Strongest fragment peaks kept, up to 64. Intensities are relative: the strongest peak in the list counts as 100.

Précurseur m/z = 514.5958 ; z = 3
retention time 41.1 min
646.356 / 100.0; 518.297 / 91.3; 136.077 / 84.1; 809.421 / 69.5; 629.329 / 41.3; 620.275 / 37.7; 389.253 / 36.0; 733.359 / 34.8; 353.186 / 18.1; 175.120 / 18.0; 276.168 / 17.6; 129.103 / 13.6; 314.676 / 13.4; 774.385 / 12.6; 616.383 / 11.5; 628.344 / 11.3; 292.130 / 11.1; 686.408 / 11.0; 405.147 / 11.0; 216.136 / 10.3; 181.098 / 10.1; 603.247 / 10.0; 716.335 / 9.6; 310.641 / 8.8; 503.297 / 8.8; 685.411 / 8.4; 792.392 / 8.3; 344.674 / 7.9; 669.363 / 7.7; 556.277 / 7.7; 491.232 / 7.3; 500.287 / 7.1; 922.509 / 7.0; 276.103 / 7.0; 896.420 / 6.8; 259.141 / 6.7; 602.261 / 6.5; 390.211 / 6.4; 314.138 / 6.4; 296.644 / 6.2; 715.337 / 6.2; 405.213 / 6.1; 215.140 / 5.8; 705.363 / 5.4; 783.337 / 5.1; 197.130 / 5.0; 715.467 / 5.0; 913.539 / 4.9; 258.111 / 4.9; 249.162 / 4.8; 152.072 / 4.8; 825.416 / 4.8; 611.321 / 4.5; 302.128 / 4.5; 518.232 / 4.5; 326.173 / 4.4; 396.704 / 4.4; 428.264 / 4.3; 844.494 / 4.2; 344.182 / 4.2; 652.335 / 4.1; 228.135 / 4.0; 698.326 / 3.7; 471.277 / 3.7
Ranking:
  SKM(+15.99)QEIYQELTR, probability 95%
Mods: oxidation on M3; Calculated monoisotopic mass: 1540.7555 Da; Protein match: CD209 antigen (CD209, Q9NNX6); Residues: 164-175; Organism: Homo sapiens; Measured neutral mass: 1540.766 Da
Fragment matches: 136.077 is immonium Y | 175.120 is y1 | 197.130 is int(LT-H2O) | 215.140 is int(LT) | 216.136 is b2 | 258.111 is int(QE) | 259.141 is y2-NH3 | 276.103 is int(M(+15.99)Q) | 276.168 is y2 | 292.130 is int(YQ) | 302.128 is b5-NH3++ | 310.641 is b5++ | 314.676 is y5-H2O++ | 326.173 is int(ELT-H2O) | 344.182 is int(ELT) | 389.253 is y3 | 396.704 is y6-NH3++ | 405.147 is int(M(+15.99)QE) | 405.213 is y6++ | 491.232 is b4 | 500.287 is y4-H2O | 518.232 is int(M(+15.99)QEI) | 518.297 is y4 | 556.277 is b5-CH4SO | 602.261 is b5-H2O | 603.247 is b5-NH3 | 620.275 is b5 | 628.344 is y5-H2O | 629.329 is y5-NH3 | 646.356 is y5 | 669.363 is b6-CH4SO | 705.363 is a6 | 716.335 is b6-NH3 | 733.359 is b6 | 792.392 is y6-NH3 | 809.421 is y6 | 896.420 is b7 | 922.509 is y7

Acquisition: Sample source (organism): Homo sapiens. The proteins were cleaved with trypsin. Ions fragmented via HCD.